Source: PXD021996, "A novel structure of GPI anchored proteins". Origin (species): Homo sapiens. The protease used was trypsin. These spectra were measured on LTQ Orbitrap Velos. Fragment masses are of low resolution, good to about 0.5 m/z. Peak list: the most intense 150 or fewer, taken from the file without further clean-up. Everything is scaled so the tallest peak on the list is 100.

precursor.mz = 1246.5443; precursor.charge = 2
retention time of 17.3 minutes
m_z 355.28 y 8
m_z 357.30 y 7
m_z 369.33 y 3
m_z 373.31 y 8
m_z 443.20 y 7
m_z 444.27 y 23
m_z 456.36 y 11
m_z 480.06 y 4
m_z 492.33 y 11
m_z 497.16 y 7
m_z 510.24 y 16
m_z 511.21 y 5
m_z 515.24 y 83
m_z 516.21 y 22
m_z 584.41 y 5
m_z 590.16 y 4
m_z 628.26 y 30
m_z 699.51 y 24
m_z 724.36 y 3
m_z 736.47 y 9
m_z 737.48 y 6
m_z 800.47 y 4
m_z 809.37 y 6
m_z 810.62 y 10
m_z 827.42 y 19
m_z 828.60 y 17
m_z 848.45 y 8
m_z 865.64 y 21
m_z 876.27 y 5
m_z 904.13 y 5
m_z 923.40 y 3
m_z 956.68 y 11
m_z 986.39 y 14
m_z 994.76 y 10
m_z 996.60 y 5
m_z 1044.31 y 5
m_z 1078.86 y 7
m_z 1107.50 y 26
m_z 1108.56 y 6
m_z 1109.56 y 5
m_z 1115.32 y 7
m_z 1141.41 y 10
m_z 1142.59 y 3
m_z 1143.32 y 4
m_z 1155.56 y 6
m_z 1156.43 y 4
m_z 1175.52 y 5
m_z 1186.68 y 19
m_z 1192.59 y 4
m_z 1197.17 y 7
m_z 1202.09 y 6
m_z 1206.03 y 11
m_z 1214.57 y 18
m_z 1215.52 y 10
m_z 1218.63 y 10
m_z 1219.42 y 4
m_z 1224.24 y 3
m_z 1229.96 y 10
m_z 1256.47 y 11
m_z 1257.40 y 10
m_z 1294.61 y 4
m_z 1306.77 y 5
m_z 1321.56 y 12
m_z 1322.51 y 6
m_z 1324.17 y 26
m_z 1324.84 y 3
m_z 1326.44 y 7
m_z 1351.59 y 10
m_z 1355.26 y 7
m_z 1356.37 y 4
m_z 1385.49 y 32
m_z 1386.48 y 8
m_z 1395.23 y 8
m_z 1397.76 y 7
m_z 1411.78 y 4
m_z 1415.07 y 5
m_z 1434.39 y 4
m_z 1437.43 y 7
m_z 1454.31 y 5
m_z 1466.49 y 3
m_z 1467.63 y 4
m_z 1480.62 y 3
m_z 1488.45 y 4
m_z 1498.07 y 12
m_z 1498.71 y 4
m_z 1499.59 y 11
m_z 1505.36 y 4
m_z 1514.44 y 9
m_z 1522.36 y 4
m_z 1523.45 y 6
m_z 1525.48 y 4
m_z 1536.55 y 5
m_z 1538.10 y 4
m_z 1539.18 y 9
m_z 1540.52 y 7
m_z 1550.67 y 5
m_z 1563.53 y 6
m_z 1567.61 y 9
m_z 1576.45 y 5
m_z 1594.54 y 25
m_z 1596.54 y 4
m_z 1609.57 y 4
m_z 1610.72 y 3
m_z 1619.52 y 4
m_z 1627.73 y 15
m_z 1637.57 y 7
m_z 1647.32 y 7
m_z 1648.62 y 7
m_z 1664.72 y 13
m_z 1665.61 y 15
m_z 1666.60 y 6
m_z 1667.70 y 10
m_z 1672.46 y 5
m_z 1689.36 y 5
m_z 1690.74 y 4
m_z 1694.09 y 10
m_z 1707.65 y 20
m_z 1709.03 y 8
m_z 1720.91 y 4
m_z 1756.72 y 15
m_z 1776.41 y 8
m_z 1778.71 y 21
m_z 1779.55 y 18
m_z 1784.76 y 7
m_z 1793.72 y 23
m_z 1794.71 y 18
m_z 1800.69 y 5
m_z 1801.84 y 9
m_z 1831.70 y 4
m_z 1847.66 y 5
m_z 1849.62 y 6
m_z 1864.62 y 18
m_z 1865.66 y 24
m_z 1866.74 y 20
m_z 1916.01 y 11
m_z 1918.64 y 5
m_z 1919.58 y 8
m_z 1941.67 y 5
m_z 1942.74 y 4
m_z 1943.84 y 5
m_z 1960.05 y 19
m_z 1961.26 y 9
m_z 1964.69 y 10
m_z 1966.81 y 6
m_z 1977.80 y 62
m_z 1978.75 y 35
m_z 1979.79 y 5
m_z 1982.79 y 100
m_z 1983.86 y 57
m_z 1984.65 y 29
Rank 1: KAAAPAPEEEM[Oxidation]DEC[Trioxidation]EQALAAEPK
Estimated probability: 0.90
Formula: C101H162N26O43S2; Theoretical neutral mass: 2491.0731 Da; Explained intensity: 48%; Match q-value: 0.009; From protein: Elongation factor 1-gamma (EEF1G, P26641); Organism: Homo sapiens
Fragment assignments: 355.28 (y3-H2O), 373.31 (y3), 444.27 (y4), 492.33 (b6-H2O), 510.24 (b6), 511.21 (b6 iso1), 515.24 (y5), 516.21 (y5 iso1), 628.26 (y6), 699.51 (y7), 736.47 (b8), 809.37 (y8-H2O), 827.42 (y8), 848.45 (b9-NH3), 1107.50 (y10), 1108.56 (y10 iso1), 1141.41 (b11), 1142.59 (b11 iso1), 1256.47 (b12), 1257.40 (b12 iso1), 1351.59 (y12), 1385.49 (b13), 1386.48 (b13 iso1), 1480.62 (y13-H2O), 1498.71 (y13), 1536.55 (b14), 1609.57 (y14-H2O), 1610.72 (y14-H2O iso1), 1627.73 (y14), 1648.62 (b15-NH3), 1665.61 (b15), 1666.60 (b15 iso1), 1756.72 (y15), 1793.72 (b16), 1794.71 (b16 iso1), 1847.66 (b17-NH3), 1864.62 (b17), 1865.66 (b17 iso1), 1977.80 (b18), 1978.75 (b18 iso1), 1982.79 (y17), 1983.86 (y17 iso1)